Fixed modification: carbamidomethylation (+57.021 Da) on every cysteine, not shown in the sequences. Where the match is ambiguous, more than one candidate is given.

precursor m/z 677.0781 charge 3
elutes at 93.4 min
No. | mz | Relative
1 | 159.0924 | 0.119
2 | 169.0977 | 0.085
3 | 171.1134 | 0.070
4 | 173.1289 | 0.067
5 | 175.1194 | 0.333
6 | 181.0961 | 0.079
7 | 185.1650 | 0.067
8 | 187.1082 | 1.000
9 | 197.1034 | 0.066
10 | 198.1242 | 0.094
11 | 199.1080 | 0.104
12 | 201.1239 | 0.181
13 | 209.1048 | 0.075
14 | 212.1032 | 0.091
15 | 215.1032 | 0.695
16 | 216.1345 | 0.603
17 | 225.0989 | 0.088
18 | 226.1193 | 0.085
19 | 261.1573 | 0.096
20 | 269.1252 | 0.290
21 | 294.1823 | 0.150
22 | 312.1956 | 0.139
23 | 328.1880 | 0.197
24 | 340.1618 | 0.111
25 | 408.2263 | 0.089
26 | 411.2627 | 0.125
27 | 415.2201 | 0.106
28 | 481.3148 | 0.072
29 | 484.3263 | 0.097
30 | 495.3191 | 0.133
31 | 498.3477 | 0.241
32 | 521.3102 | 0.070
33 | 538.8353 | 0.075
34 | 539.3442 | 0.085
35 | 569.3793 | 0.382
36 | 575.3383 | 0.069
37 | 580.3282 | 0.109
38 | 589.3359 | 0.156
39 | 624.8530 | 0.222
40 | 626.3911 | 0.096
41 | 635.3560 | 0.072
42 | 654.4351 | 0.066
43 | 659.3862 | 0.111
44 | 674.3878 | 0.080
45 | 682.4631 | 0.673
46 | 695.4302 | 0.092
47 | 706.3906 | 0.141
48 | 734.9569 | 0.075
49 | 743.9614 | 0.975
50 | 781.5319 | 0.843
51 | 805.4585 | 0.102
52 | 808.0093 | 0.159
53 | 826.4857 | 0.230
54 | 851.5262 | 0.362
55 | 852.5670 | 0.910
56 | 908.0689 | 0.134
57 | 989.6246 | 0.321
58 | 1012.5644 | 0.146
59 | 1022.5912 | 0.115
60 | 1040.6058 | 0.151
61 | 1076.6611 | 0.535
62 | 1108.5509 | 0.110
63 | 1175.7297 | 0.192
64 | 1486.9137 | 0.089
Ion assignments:
- y1 +R, 175.1194
- y5, 569.3793
- y6 +I, 682.4631
- y7 +V, 781.5319
- y8 +A, 852.5670
- y9 +H, 989.6246
- y9 2+, 495.3191
- y10 +S, 1076.6611
- y10 2+, 538.8353
- y11 +V, 1175.7297
- y13 2+ +TL, 695.4302
- y14 +P, 1486.9137
- y14 2+, 743.9614
- y15 2+ +K, 808.0093
- y16 2+ +S, 851.5262
- y17 2+ +I, 908.0689
- b2 +DV, 215.1032
- b3 +I, 328.1880
- b4 +S, 415.2201
- b10, 1040.6058
- b11 2+ +H, 589.3359
- b12 2+ +A, 624.8530
- b13 2+ +V, 674.3878
- y4-NH3, 481.3148
- y14-H2O 2+, 734.9569
- b10-H2O, 1022.5912
- b11-H2O 2+, 580.3282
- a2, 187.1082
- int. AP, 169.0977
- int. AV, 171.1134
- int. IS-CO, 173.1289
- int. PT-H2O, 181.0961
- int. SH-CO, 197.1034
- int. SK-H2O, 198.1242
- int. PT, 199.1080
- int. IS, 201.1239
- int. HA, 209.1048
- int. SK, 216.1345
- int. SH, 225.0989
- int. PTL-H2O, 294.1823
- int. PTL, 312.1956
- int. PTLV, 411.2627
- int. PTLVSH, 635.3560
Suggested sequence: DVISKPTLVSHAVIAPILR
Match probability: 99%
Alternative assignments: n/a
Chemical formula: C93H161N25O25 | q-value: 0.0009 | Taxon: Bombyx mori | Measured neutral mass: 2028.212 Da

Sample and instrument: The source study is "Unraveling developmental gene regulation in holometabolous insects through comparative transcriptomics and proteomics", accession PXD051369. Sample from Bombyx mori. Peptides were generated by digestion with trypsin. Mass spectrometer Orbitrap Exploris 480, fragmentation HCD.